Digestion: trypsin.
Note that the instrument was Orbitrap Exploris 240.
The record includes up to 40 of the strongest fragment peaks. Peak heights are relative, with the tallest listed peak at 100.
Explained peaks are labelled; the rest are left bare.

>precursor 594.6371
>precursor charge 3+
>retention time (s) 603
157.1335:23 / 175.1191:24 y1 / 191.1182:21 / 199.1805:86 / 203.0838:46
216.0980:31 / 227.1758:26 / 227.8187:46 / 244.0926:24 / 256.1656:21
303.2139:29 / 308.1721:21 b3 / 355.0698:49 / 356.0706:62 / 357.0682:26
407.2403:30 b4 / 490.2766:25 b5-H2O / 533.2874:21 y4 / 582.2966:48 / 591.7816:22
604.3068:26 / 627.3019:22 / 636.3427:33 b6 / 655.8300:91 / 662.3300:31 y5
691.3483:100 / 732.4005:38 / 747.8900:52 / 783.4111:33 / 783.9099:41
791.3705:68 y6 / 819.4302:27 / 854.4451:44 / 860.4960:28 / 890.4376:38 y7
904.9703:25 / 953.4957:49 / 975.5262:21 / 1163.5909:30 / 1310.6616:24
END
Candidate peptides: {"HGIVTQQQVEEVMQR": "almost certain"}
Mods: none; Mass error: +0.3 ppm; Explained intensity: 19%; Bonds covered: 8 of 14; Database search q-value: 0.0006; Observed mass: 1780.889 Da; Residues whose order the peaks leave open: H1-I3, T5-Q6, V12-Q14